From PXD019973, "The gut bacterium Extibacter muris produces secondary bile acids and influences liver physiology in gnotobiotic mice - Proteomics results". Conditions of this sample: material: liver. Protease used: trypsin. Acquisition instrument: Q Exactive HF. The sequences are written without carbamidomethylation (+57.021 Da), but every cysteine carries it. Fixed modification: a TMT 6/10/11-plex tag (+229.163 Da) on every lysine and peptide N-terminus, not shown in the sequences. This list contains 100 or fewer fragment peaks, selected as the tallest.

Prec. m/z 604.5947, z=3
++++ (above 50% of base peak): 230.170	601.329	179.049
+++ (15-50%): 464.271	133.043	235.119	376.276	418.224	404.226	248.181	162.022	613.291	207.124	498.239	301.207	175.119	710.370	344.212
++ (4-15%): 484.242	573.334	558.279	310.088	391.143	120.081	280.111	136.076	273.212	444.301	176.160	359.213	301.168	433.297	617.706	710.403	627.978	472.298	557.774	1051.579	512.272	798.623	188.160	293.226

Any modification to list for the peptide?
No reportable modification.

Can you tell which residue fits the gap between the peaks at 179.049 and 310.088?
The gap comes to 131.039. The residue that fits is methionine (M), residue mass 131.040.

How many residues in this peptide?
It has 12 residues.

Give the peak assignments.
120.081 imm F, 133.043 imm C(cam), 136.076 imm Y, 179.049 y(1), 207.124 internal-HP-CO, 230.170 cleaved tag, 235.119 internal-HP, 273.212 a(1), 301.168 b(3)++, 301.207 b(1), 310.088 y(2), 418.224 b(5)++, 464.271 b(2), 498.239 b(6)++, 573.334 a(3), 601.329 b(3), 613.291 b(8)-H2O++

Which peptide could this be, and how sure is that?
#1 AYHPHCFTCVMC (0.99)

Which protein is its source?
Lipoma-preferred partner homolog (Lpp, Q8BFW7), residues 495 to 506.

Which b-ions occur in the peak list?
b1, b2, b3, b5 and b6.

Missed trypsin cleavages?
Zero missed sites.

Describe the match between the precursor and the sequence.
Computed m/z 604.5944, giving +0.4 ppm error.